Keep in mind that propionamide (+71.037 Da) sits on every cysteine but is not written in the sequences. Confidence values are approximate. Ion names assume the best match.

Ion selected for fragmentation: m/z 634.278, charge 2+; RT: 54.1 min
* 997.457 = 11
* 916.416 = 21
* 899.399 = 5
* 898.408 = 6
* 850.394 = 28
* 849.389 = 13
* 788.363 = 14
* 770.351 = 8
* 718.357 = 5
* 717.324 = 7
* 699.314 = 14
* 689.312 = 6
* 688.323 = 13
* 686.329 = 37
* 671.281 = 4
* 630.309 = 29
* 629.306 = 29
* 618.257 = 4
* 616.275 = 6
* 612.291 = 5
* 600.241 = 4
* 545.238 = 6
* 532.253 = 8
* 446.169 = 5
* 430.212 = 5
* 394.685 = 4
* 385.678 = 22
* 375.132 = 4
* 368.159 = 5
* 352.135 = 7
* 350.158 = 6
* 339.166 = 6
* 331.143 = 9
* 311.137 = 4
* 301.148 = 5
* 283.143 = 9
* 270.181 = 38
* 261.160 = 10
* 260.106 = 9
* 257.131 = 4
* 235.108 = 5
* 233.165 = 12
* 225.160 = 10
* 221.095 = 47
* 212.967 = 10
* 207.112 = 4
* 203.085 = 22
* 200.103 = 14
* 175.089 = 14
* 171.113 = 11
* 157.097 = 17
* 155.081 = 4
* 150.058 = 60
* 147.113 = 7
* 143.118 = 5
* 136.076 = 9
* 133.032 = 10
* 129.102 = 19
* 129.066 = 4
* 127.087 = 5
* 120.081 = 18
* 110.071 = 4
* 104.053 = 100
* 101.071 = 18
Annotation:
150.058 y1
221.095 y2
352.135 y3
171.113 b2
430.212 b4
545.238 b5
616.275 b6
717.324 b7
788.363 b8
916.416 b9
203.085 y2-H2O
699.314 b7-H2O
770.351 b8-H2O
898.408 b9-H2O
899.399 b9-NH3
143.118 a2
301.148 TAQ internal
331.143 AMQ internal
375.132 MQD internal
446.169 AMQD internal
101.071 immonium Q
104.053 immonium M
Top hit: VAMQDATAQMAM, high
PTMs: none
Formula: C50H86N14O18S3
Theoretical neutral mass: 1266.5407 Da
Backbone bonds with an ion: 9 of 11
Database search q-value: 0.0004
From protein: Aconitate hydratase, mitochondrial (ACO2, P20004)
Protein's organism: Bos taurus
Cleavage: one end was not made by the enzyme
Stretches of unproven order: V1-A2, M3-Q4

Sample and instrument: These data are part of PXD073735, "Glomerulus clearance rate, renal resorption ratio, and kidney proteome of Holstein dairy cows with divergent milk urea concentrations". Organism(s): Bos taurus. Conditions of this sample: strain: German Holstein; material: kidney cortex and medulla; medium: total mixed ration, 15% crude protein. Digest: trypsin. Source instrument: Q Exactive HF.